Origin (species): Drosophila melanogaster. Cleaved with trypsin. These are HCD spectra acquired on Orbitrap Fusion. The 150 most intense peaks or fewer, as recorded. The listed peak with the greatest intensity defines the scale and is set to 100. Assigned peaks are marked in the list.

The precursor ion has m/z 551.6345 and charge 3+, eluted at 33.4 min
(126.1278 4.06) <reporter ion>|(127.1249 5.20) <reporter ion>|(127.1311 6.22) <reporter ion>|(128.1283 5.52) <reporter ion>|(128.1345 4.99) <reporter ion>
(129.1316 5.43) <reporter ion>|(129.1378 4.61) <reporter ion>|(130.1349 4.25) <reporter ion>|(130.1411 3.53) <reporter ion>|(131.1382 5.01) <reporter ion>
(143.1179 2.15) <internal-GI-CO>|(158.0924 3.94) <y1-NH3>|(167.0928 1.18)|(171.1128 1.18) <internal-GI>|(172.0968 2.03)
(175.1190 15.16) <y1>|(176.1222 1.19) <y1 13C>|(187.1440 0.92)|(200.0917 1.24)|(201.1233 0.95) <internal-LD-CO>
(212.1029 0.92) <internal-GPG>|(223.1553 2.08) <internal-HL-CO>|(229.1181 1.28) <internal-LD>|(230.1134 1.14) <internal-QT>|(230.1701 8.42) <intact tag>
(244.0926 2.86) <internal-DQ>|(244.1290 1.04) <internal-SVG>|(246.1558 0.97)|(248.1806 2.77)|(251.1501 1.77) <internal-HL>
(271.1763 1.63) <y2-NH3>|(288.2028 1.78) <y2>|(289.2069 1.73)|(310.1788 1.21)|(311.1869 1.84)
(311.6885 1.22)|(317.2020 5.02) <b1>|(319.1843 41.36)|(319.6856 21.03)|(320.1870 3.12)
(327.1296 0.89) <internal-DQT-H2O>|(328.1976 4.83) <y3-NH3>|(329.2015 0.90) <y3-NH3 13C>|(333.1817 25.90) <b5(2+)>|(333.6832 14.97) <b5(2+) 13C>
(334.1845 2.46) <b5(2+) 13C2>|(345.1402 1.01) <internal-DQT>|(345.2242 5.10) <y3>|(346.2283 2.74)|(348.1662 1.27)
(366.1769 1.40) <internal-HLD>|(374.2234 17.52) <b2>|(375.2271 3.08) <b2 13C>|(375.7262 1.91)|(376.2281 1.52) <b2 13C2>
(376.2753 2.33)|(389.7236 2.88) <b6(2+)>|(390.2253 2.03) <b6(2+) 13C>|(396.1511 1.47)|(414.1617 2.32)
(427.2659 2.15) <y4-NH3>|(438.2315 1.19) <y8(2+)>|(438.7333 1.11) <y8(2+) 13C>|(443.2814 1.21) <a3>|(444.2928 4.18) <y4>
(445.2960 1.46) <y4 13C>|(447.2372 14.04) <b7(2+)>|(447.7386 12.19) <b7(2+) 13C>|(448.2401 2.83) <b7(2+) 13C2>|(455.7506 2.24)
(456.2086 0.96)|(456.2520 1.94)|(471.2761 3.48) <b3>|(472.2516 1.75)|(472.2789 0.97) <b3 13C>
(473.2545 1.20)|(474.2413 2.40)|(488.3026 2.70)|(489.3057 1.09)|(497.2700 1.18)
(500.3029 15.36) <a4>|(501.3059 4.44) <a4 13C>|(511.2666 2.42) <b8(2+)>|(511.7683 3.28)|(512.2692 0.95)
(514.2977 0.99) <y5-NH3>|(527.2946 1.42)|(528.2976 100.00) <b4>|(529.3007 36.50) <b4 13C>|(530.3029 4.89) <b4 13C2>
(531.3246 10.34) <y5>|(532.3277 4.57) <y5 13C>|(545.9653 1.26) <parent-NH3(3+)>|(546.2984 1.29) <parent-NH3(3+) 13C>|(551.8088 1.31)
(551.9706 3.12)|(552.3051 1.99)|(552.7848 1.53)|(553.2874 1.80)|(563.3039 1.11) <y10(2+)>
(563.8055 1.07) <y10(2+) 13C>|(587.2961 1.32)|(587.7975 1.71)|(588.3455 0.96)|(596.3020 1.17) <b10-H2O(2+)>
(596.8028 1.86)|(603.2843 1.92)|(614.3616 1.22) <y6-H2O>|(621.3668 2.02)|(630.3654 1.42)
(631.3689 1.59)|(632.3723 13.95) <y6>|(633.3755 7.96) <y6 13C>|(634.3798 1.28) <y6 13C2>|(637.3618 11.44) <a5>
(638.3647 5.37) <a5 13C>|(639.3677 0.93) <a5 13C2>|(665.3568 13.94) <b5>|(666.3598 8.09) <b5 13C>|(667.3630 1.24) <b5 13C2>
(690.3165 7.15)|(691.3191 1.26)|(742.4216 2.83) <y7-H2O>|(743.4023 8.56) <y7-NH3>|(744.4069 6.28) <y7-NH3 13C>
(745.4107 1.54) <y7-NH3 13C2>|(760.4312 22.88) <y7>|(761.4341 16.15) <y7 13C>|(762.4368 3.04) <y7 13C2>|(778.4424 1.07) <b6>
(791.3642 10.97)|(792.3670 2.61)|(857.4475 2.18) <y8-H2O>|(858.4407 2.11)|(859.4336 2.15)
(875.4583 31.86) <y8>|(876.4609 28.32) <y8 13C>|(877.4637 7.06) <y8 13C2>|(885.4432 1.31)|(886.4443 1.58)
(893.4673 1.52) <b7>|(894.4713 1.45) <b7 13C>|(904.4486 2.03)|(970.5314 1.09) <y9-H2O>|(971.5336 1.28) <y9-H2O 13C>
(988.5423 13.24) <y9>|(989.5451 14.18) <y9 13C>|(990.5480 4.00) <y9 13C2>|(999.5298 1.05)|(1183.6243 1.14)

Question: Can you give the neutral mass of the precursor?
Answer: Computed: 1651.882 Da. Method: (m/z − 1.00728) × 3.

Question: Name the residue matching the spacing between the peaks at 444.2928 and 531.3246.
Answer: Gap: 87.0318 | Match: serine (S) | Residue mass: 87.0320

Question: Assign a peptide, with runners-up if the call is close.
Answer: [TMT6plex]-SGPGHLDQTSVGIR [near certain, 99%]

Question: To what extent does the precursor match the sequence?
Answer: The computed m/z is 551.6354; the error is therefore -1.7 ppm.

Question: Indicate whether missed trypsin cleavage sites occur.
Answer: No, none.

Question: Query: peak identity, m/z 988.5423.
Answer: Ion y9 is the peak at m/z 988.5423: the last 9 residues (LDQTSVGIR), charge 1+.